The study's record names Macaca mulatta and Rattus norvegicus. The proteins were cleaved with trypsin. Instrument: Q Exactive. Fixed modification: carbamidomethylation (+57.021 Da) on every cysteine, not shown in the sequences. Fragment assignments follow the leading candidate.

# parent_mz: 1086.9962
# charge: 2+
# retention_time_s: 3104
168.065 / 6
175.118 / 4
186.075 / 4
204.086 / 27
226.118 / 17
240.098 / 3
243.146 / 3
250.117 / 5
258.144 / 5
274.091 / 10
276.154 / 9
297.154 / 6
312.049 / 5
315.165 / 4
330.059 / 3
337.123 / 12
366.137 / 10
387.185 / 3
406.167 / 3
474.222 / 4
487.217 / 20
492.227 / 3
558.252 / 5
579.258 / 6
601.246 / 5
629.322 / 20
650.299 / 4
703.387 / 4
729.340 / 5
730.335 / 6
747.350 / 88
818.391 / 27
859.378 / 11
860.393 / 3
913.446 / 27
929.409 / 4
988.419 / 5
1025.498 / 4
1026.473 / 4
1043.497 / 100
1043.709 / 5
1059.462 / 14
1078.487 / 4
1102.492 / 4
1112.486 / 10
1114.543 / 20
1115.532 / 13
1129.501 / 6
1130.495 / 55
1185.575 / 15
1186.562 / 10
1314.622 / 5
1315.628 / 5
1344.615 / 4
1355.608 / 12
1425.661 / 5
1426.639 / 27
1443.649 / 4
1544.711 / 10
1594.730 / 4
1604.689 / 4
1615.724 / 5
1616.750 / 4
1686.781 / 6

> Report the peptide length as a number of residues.
The peptide is 22 residues long.

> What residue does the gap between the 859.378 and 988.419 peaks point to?
Gap of 129.041 observed, consistent with residue mass 129.043 for glutamine (Q) with deamidation.

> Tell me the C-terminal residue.
Lysine, symbol K.

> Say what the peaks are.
[(276.154, "y2"), (492.227, "y4"), (579.258, "y5"), (650.299, "y6"), (747.350, "y7"), (818.391, "y8"), (1043.497, "y10"), (1114.543, "y11"), (1185.575, "y12"), (1314.622, "y13"), (1443.649, "y14"), (1544.711, "y15"), (1615.724, "y16"), (1686.781, "y17"), (315.165, "b3"), (487.217, "b5"), (558.252, "b6"), (730.335, "b8"), (859.378, "b9"), (988.419, "b10"), (1059.462, "b11"), (1130.495, "b12"), (1355.608, "b14"), (1426.639, "b15"), (1594.730, "b17"), (258.144, "y2-H2O"), (387.185, "y3-H2O"), (474.222, "y4-H2O"), (729.340, "y7-H2O"), (929.409, "y9-NH3"), (1025.498, "y10-H2O"), (1026.473, "y10-NH3"), (1425.661, "y14-H2O"), (297.154, "b3-H2O"), (1112.486, "b12-H2O"), (1102.492, "a12"), (1078.487, "precursor-NH3++"), (226.118, "internal PQ"), (601.246, "internal PASSEE"), (1315.628, "y13 iso1")]

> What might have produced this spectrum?
1. KGEGDAATEQ(deam)AAPQAPASSEEK (near certain)

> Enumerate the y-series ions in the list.
y2, y4, y5, y6, y7, y8, y10, y11, y12, y13, y14, y15, y16 and y17.